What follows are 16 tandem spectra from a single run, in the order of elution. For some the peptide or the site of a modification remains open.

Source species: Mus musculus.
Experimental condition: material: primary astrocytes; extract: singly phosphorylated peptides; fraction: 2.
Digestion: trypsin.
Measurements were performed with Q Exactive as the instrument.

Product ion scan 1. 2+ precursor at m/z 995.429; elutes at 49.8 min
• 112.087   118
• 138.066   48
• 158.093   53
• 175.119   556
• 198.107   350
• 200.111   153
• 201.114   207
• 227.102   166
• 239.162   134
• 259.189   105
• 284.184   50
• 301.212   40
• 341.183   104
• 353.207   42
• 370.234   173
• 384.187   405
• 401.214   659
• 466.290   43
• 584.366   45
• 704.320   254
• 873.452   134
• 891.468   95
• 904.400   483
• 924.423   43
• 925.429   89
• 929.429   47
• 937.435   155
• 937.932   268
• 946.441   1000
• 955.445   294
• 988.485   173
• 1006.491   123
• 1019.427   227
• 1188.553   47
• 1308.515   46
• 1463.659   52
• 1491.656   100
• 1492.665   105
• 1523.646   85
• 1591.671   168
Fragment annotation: 946.441 = p-H3PO4++, 401.214 = y3, 175.119 = y1, 904.400 = y8, 384.187 = y3-NH3, 704.320 = y6, 1019.427 = y9, 370.234 = b2-H3PO4, 988.485 = b8-H3PO4, 1591.671 = y15-H3PO4, 227.102 = internal EP, 873.452 = b7-H3PO4, 112.087 = Imm-R-NH3, 1492.665 = b13-H3PO4 13C, 1491.656 = b13-H3PO4, 158.093 = y1-NH3, 1188.553 = b10-H3PO4, 1308.515 = y12, 584.366 = b4-H3PO4, 301.212 = b1
Candidate: (itraq4)-RS(ph)LTSSDDAESSEPER
Match confidence: more likely than not, 70%
Lower-ranked matches: (itraq4)-RSLT(ph)SSDDAESSEPER [less likely, 25%]

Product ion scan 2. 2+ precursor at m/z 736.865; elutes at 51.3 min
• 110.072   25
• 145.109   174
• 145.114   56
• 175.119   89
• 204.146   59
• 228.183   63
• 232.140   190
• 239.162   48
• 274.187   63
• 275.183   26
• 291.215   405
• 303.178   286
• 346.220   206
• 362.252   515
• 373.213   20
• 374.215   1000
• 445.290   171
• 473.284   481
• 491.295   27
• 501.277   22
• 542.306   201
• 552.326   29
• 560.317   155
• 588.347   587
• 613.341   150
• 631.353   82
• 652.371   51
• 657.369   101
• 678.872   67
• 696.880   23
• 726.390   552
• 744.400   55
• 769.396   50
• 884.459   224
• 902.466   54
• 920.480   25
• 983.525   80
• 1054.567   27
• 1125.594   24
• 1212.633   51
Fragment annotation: 374.215 = b3, 588.347 = y4, 362.252 = y2, 473.284 = b4, 291.215 = y1, 303.178 = b2, 884.459 = b9-H3PO4, 346.220 = a3, 542.306 = b5-H2O, 232.140 = b1, 145.109 = cleaved tag, 445.290 = a4, 560.317 = b5, 613.341 = b6-H2O, 657.369 = y5-H3PO4, 631.353 = b6, 274.187 = y1-NH3, 204.146 = a1, 744.400 = y6-H3PO4, 902.466 = y8-H3PO4, 491.295 = y3, 275.183 = a2, 501.277 = y9-H3PO4++
Candidate: (itraq4)-SAAVSASS(ph)PEAK(itraq4)
Match confidence: highly likely, 95%

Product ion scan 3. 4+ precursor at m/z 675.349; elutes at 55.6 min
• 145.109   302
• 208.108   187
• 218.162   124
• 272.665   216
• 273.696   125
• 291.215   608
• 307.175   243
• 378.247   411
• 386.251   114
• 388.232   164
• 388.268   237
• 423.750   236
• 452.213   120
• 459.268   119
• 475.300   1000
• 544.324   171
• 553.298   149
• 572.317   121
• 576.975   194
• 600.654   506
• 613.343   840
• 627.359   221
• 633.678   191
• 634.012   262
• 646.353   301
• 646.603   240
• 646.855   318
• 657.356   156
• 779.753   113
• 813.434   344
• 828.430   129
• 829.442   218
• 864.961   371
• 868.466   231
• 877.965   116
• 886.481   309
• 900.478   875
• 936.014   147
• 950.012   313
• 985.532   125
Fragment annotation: 475.300 = y3, 900.478 = b16++, 291.215 = y1, 600.654 = b16+++, 378.247 = y2, 864.961 = b15++, 950.012 = b17++, 145.109 = cleaved tag, 634.012 = b17+++ 13C, 423.750 = b6++, 829.442 = b14++, 272.665 = y4-H3PO4++, 576.975 = b15+++, 633.678 = b17+++, 544.324 = y4-H3PO4, 388.232 = b3, 657.356 = b18+++, 553.298 = b14+++, 985.532 = b18++, 218.162 = a1, 459.268 = b7++, 877.965 = y17-H3PO4++
Candidate: (itraq4)-TAAK(itraq4)GEATAERPGEAAVASS(ph)PSK(itraq4)
Match confidence: almost certain, 98%

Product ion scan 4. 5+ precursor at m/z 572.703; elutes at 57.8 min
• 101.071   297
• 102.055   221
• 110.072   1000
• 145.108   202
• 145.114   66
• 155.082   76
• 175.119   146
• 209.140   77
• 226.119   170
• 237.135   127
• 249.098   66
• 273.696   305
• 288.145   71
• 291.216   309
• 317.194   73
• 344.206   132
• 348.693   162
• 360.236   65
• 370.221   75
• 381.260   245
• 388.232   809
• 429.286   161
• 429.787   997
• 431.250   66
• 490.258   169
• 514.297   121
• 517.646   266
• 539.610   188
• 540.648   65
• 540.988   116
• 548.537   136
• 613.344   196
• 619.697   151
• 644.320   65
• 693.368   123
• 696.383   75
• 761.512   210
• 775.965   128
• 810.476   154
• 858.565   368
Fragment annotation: 110.072 = Imm-H, 429.787 = y5++, 388.232 = b3, 858.565 = y5, 291.216 = y1, 273.696 = y2-NH3++, 101.071 = Imm-Q, 381.260 = y4++, 102.055 = Imm-E, 761.512 = y4, 145.108 = cleaved tag, 613.344 = b5, 226.119 = internal PQ, 490.258 = b8++, 237.135 = internal HV, 209.140 = internal HV-CO, 370.221 = b3-H2O, 696.383 = b6-H2O, 317.194 = b2, 360.236 = a3
Candidate: (itraq4)-ATAPQTQHVS(ph)PM(ox)RQVEPPTK(itraq4)K(itraq4)
Match confidence: highly likely, 85%
Lower-ranked matches: (itraq4)-ATAPQT(ph)QHVSPM(ox)RQVEPPTK(itraq4)K(itraq4) [less likely, 5%]

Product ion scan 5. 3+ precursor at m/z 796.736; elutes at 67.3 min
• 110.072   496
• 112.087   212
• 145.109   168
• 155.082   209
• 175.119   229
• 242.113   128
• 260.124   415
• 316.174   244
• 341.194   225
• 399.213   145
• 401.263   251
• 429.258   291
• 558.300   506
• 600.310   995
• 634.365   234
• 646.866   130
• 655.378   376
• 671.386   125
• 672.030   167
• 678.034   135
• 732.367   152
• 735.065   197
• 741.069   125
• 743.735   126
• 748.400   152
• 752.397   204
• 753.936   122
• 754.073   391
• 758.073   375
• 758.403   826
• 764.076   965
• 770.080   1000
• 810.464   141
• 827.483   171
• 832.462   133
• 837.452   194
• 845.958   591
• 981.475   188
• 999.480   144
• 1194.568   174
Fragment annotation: 600.310 = y6, 764.076 = p-H3PO4+++, 845.958 = b16-H3PO4++, 558.300 = b4, 260.124 = y3, 655.378 = b11++, 429.258 = b3, 401.263 = a3, 316.174 = b2, 341.194 = internal PSR, 112.087 = Imm-R-NH3, 155.082 = internal PG, 981.475 = y11-H3PO4, 827.483 = b6, 145.109 = cleaved tag, 732.367 = y16-H3PO4++, 810.464 = b6-NH3, 646.866 = b11-NH3++, 242.113 = y3-H2O, 671.386 = b5
Candidate: (itraq4)-GNLELRPGATRPGASS(ph)PSRPGS
Match confidence: highly likely, 85%

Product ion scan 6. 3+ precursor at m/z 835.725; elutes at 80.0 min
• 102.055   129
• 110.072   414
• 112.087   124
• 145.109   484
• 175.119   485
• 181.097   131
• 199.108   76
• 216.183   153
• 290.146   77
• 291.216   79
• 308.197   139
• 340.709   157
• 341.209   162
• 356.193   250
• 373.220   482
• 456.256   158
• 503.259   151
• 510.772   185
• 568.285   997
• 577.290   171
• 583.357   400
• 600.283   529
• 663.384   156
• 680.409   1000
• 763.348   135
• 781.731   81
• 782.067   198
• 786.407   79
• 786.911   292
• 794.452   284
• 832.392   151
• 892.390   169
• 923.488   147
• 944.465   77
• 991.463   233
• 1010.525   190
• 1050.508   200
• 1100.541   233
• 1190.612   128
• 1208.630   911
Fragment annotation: 680.409 = y6, 1208.630 = y11, 600.283 = b9-H3PO4++, 175.119 = y1, 145.109 = cleaved tag, 373.220 = b2, 583.357 = y5, 794.452 = y7, 356.193 = y3-NH3, 1010.525 = y9, 456.256 = b3-CH4SO, 340.709 = y6++, 663.384 = y6-NH3, 216.183 = a1, 923.488 = y8, 308.197 = internal PPL, 181.097 = internal PT-H2O, 102.055 = Imm-E, 1190.612 = y11-H2O, 112.087 = Imm-R-NH3, 944.465 = y17-H3PO4++, 199.108 = internal PT
Candidate: (itraq4)-VEM(ox)PRQNS(ph)DPTSENPPLPTR
Match confidence: highly likely, 90%

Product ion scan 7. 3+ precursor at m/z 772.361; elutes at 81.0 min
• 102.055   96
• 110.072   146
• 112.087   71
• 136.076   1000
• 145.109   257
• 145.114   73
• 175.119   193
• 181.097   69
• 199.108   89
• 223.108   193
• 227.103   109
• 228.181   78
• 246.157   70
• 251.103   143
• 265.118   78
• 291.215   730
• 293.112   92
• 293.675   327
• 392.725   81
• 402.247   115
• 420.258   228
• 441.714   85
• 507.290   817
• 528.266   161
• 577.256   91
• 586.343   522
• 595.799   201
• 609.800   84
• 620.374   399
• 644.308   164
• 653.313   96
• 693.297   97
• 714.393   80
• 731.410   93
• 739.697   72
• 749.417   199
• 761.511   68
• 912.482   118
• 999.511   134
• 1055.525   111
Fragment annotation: 136.076 = Imm-Y, 507.290 = y3, 291.215 = y1, 586.343 = b4-H3PO4, 620.374 = y4, 293.675 = b4-H3PO4++, 145.109 = cleaved tag, 420.258 = y2, 749.417 = y5, 223.108 = internal YS-CO, 528.266 = b9-H3PO4++, 251.103 = internal YS, 999.511 = y7, 912.482 = y6, 402.247 = y2-H2O, 1055.525 = b9-H3PO4, 227.103 = internal PE, 693.297 = b11-H2O++, 653.313 = b11-H3PO4++, 102.055 = Imm-E, 731.410 = y5-H2O, 293.112 = internal YE, 577.256 = b9++, 199.108 = internal PE-CO, 609.800 = b10-H3PO4++, 265.118 = internal YE-CO, 739.697 = p-H3PO4+++, 112.087 = Imm-R-NH3, 246.157 = b1
Candidate: (itraq4)-TTRT(ph)PEEGGYSYEISEK(itraq4)
Match confidence: highly likely, 90%
Lower-ranked matches: (itraq4)-TT(ph)RTPEEGGYSYEISEK(itraq4) [less likely, 5%]

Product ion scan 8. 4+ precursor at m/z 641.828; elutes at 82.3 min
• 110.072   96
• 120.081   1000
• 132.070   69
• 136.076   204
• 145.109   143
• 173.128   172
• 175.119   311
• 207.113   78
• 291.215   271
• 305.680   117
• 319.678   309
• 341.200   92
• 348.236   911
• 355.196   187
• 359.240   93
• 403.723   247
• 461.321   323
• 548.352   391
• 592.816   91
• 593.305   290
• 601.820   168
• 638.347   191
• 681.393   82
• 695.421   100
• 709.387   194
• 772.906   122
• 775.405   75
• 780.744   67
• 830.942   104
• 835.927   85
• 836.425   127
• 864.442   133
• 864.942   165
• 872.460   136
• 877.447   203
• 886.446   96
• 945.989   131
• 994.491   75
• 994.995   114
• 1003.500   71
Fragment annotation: 120.081 = Imm-F, 348.236 = y2, 548.352 = y4, 461.321 = y3, 319.678 = b4++, 291.215 = y1, 403.723 = b6++, 709.387 = b5, 638.347 = b4, 355.196 = b5++, 145.109 = cleaved tag, 836.425 = b14-H3PO4++ 13C, 772.906 = b12++, 830.942 = y14-H3PO4++, 695.421 = y5, 886.446 = b15-H3PO4++, 110.072 = Imm-H, 835.927 = b14-H3PO4++, 681.393 = a5, 1003.500 = b17-H3PO4++
Candidate: (itraq4)-HRAEAPPLQREDS(ph)GTFSLGK(itraq4)
Match confidence: highly likely, 90%
Lower-ranked matches: (itraq4)-HRAEAPPLQREDSGT(ph)FSLGK(itraq4) [less likely, 10%]

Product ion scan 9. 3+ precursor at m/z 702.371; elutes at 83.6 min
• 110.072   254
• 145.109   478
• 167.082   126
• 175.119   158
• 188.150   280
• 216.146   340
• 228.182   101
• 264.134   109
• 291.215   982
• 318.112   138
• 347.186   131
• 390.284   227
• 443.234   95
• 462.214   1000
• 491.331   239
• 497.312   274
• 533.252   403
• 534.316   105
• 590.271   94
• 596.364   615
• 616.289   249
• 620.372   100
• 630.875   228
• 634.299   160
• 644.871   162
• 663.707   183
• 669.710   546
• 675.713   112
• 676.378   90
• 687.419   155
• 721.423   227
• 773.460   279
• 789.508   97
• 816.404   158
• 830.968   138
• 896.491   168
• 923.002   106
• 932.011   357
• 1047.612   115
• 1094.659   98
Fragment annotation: 462.214 = b3, 291.215 = y1, 596.364 = y8++, 669.710 = p-H3PO4+++, 145.109 = cleaved tag, 533.252 = b4, 216.146 = b1, 188.150 = a1, 773.460 = y12-H3PO4++, 497.312 = y6++, 616.289 = b5-H2O, 491.331 = y3, 630.875 = y9-H3PO4++, 390.284 = y2, 721.423 = y5, 896.491 = y14-H3PO4++, 634.299 = b5, 816.404 = b7-H3PO4, 687.419 = y10-H3PO4++, 318.112 = internal MDA, 830.968 = y13-H3PO4++, 347.186 = b2, 620.372 = y4, 1094.659 = y7
Candidate: (itraq4)-AMDATLS(ph)PTK(itraq4)TETVK(itraq4)
Match confidence: almost certain, 99%

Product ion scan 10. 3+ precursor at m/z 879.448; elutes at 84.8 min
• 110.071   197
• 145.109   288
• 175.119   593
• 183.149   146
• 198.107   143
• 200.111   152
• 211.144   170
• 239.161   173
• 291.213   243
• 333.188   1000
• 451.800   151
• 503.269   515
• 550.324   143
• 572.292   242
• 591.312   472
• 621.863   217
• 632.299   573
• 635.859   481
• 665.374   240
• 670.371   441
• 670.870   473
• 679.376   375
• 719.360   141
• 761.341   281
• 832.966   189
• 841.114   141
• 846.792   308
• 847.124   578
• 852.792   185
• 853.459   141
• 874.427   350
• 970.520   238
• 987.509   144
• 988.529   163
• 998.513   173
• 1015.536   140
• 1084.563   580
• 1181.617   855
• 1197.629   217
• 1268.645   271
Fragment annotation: 333.188 = y3, 1181.617 = y11, 175.119 = y1, 1084.563 = y10, 847.124 = p-H3PO4+++ 13C, 632.299 = y6, 503.269 = b3, 635.859 = b9-H3PO4++, 591.312 = y11++, 679.376 = b10-H3PO4++, 874.427 = y8, 846.792 = p-H3PO4+++, 145.109 = cleaved tag, 761.341 = y7, 1268.645 = y12, 572.292 = b4-H3PO4, 832.966 = b13-H3PO4++, 998.513 = b8-H3PO4, 211.144 = internal PL, 183.149 = internal PL-CO, 987.509 = y9, 550.324 = internal PPLLE, 719.360 = b10-H2O++
Candidate: (itraq4)-RSDS(ph)QQAVK(itraq4)SPPLLESPDASR
Match confidence: highly likely, 90%

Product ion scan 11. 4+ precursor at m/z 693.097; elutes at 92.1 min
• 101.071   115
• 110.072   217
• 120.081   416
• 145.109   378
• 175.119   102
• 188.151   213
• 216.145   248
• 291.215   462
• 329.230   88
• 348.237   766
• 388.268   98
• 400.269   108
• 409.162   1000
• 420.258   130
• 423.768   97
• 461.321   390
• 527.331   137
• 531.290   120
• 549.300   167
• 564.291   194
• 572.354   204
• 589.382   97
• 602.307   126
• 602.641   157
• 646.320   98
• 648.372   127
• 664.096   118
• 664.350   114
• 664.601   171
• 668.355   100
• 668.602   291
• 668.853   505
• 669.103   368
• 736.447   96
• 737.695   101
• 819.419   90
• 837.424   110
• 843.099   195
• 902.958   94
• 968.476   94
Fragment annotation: 348.237 = y2, 668.853 = p-H3PO4++++ 13C, 291.215 = y1, 120.081 = Imm-F, 461.321 = y3, 145.109 = cleaved tag, 669.103 = p-H3PO4++++ 13C2, 668.602 = p-H3PO4++++, 216.145 = b1, 188.151 = a1, 572.354 = y4-NH3, 101.071 = Imm-Q, 400.269 = b3, 423.768 = b6++, 589.382 = y4, 736.447 = y5, 968.476 = b16-H3PO4++, 902.958 = b15-H3PO4++, 329.230 = b2
Candidate: (itraq4)-ALASSK(itraq4)QS(ph)SSSRDDNMFQIGK(itraq4)
Match confidence: less likely, 25%
Lower-ranked matches: (itraq4)-ALASSK(itraq4)QSS(ph)SSRDDNMFQIGK(itraq4) [less likely, 20%]; (itraq4)-ALASSK(itraq4)QSSSS(ph)RDDNMFQIGK(itraq4) [less likely, 20%]; (itraq4)-ALASSK(itraq4)QSSS(ph)SRDDNMFQIGK(itraq4) [less likely, 20%]

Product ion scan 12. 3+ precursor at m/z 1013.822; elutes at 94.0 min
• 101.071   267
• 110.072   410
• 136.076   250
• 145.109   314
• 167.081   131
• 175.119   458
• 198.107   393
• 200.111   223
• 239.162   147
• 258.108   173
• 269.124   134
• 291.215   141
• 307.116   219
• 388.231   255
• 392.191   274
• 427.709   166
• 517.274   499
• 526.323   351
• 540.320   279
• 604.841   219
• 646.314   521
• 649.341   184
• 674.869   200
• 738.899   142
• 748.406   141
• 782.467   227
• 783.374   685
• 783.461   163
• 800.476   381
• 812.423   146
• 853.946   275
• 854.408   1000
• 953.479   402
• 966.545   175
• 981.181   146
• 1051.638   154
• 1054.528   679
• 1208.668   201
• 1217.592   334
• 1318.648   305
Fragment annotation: 854.408 = y7, 783.374 = y6, 1054.528 = y9, 646.314 = y5, 517.274 = y4, 175.119 = y1, 110.072 = Imm-H, 953.479 = y8, 800.476 = b6, 1217.592 = y10, 145.109 = cleaved tag, 1318.648 = y11, 540.320 = b9-H3PO4++, 392.191 = y6++, 101.071 = Imm-Q, 388.231 = y3, 136.076 = Imm-Y, 782.467 = b6-H2O, 604.841 = b10-H3PO4++, 1208.668 = b10-H3PO4, 966.545 = b8-H3PO4, 258.108 = internal QE, 427.709 = y7++, 812.423 = b14-H3PO4++
Candidate: (itraq4)-RPLTTSPS(ph)LEGTQETYTVAHEENVR
Match confidence: highly likely, 90%

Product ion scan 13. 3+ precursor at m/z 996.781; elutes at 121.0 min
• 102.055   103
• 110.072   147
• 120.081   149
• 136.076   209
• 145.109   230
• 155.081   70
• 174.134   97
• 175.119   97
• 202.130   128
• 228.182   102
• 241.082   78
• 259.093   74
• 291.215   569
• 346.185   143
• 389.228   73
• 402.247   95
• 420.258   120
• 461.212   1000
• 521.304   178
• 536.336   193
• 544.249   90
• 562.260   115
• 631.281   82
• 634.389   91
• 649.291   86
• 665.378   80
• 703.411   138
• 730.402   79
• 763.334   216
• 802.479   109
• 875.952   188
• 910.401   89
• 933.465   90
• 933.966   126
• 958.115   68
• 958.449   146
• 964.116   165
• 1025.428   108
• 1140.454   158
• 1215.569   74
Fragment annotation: 461.212 = b4, 291.215 = y1, 145.109 = cleaved tag, 763.334 = b7, 136.076 = Imm-Y, 536.336 = y8-H3PO4++, 875.952 = y13-H3PO4++, 521.304 = y3, 964.116 = p-H3PO4+++, 1140.454 = b10, 120.081 = Imm-F, 346.185 = b3, 703.411 = y5-H3PO4, 202.130 = b1, 933.966 = y14-H3PO4++ 13C, 420.258 = y2, 562.260 = b5, 802.479 = y6-H3PO4, 1025.428 = b9, 102.055 = Imm-E, 174.134 = a1, 402.247 = y2-H2O, 634.389 = y4, 544.249 = b5-H2O, 933.465 = y14-H3PO4++, 910.401 = b8, 649.291 = b6, 631.281 = b6-H2O, 665.378 = y10-H3PO4++, 241.082 = internal EE-H2O, 1215.569 = y19-H3PO4++, 259.093 = internal EE
Candidate: (itraq4)-GSGDTSNFDDYEEEEIRVS(ph)ITEK(itraq4)
Match confidence: almost certain, 99%

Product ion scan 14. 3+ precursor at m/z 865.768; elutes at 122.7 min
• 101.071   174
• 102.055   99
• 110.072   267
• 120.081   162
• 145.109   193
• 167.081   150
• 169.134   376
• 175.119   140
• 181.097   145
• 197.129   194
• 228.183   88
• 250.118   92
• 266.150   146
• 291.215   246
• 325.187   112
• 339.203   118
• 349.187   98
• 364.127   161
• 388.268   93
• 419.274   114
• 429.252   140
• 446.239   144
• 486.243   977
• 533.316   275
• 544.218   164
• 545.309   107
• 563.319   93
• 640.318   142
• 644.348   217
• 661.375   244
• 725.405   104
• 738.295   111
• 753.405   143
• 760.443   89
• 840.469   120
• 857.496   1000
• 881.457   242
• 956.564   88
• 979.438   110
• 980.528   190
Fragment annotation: 857.496 = y6, 486.243 = b4-H3PO4, 169.134 = internal VP-CO, 533.316 = y3, 291.215 = y1, 661.375 = y4, 881.457 = b8-H3PO4, 644.348 = y4-NH3, 197.129 = internal VP, 145.109 = cleaved tag, 980.528 = b9-H3PO4, 101.071 = Imm-Q, 364.127 = internal PVS(ph), 753.405 = b7-H3PO4, 640.318 = b6-H3PO4, 429.252 = y6++, 840.469 = y6-NH3, 419.274 = y2, 325.187 = internal QVP, 738.295 = b6, 979.438 = b8, 760.443 = y5, 956.564 = y7
Candidate: (itraq4)-NSGT(ph)PGLQVPVS(ph)PTVPVQNQK(itraq4)
Match confidence: more likely than not, 75%
Lower-ranked matches: (itraq4)-NS(ph)GTPGLQVPVS(ph)PTVPVQNQK(itraq4) [less likely, 10%]; (itraq4)-NSGT(ph)PGLQVPVSPT(ph)VPVQNQK(itraq4) [less likely, 10%]

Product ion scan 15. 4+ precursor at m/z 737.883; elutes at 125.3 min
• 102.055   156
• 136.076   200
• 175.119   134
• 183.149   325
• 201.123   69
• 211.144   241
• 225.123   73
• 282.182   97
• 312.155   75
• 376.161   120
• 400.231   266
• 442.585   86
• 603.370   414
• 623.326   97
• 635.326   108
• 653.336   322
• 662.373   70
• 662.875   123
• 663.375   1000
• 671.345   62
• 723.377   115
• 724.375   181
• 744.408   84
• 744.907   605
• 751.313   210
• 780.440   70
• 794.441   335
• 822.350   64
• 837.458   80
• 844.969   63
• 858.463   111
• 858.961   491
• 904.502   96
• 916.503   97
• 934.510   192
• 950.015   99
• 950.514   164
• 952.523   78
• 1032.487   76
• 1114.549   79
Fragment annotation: 663.375 = b10++, 744.907 = b11++, 858.961 = b13++, 603.370 = b3, 794.441 = b12++, 183.149 = internal PL-CO, 653.336 = y6-H3PO4, 400.231 = y3, 211.144 = internal PL, 751.313 = y6, 136.076 = Imm-Y, 934.510 = y9-H3PO4, 724.375 = y7-H3PO4, 950.514 = b15-NH3++, 102.055 = Imm-E, 175.119 = y1, 376.161 = y6++, 950.015 = b15-H2O++, 282.182 = internal PLA, 442.585 = b10+++, 837.458 = y8-H3PO4, 1032.487 = y9, 201.123 = internal SL, 822.350 = y7
Candidate: (itraq4)-K(itraq4)ADGPRPSLDYVELSPLAPSS(ph)PQR
Match confidence: more likely than not, 80%
Lower-ranked matches: (itraq4)-K(itraq4)ADGPRPSLDYVELSPLAPS(ph)SPQR [less likely, 10%]

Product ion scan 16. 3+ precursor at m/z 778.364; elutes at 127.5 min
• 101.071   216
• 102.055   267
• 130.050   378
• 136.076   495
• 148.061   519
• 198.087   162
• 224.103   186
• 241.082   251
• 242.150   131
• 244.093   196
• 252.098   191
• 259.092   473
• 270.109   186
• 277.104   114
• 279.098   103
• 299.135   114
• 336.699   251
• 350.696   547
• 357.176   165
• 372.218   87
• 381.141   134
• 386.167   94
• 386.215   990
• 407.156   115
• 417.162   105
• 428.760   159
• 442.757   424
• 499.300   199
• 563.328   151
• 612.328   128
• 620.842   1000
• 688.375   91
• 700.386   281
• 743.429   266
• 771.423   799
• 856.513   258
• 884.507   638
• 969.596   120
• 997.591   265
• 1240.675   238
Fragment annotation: 620.842 = b10++, 386.215 = b6++, 771.423 = b6, 884.507 = b7, 350.696 = b5++, 148.061 = y1, 136.076 = Imm-Y, 259.092 = y2-H2O, 442.757 = b7++, 130.050 = y1-H2O, 700.386 = b5, 102.055 = Imm-E, 743.429 = a6, 997.591 = b8, 856.513 = a7, 1240.675 = b10, 101.071 = Imm-Q, 499.300 = b8++, 244.093 = internal QD, 357.176 = internal LQD, 563.328 = b9++, 242.150 = internal LQ, 612.328 = b10-NH3++, 969.596 = a8, 407.156 = internal QDY, 277.104 = y2, 417.162 = y4-H3PO4, 279.098 = internal DY
Candidate: (itraq4)-RAEAQALLQDYVSTQS(ph)AEE
Match confidence: about even, 50%
Lower-ranked matches: (itraq4)-RAEAQALLQDYVS(ph)TQSAEE [less likely, 30%]; (itraq4)-RAEAQALLQDYVST(ph)QSAEE [less likely, 10%]; (itraq4)-RAEAQALLQDY(ph)VSTQSAEE [less likely, 5%]